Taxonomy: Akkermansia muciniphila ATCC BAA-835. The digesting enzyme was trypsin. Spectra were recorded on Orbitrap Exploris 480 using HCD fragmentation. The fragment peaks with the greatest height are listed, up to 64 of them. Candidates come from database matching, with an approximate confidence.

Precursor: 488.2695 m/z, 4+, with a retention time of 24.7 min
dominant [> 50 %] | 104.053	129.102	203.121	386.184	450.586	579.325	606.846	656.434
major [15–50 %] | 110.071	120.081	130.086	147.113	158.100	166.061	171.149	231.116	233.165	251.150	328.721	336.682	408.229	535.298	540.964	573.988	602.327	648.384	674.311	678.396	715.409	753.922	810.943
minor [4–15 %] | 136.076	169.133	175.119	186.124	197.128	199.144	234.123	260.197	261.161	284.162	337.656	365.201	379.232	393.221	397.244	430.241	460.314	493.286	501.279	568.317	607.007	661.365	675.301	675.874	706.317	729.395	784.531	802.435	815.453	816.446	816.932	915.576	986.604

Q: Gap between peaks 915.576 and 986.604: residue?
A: gap=71.028; residue=alanine (A); residue mass=71.037

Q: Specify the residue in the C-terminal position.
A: K = lysine.

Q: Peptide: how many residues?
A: It contains 18 residues.

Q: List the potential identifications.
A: MVVNGKDGYAMKPVSILK
Confidence: 99%
Close rivals: none close

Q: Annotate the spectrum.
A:
y1+ +K: 147.113
y2+ +L: 260.197
y4+ +SI: 460.314
y6+ +PV: 656.434
y6++: 328.721
y7+ +K: 784.531
y8+ +M: 915.576
y9+ +A: 986.604
y12++ +DGY: 661.365
y14++ +GK: 753.922
y15++ +N: 810.943
y15+++: 540.964
y16+++ +V: 573.988
y17+++ +V: 607.007
b2+ +MV: 231.116
y1-H2O+: 129.102
y1-NH3+: 130.086
y15-NH3++: 802.435
a2+: 203.121
int(PVS): 284.162
int(PVSI): 397.244
imm M: 104.053
imm Y: 136.076
Probable co-eluting peptide: FLITAGPTR (2+), giving y1+ 175.119, b2+ 261.161, y4+ 430.241, y5+ 501.279, y6+ 602.327, y7+ 715.409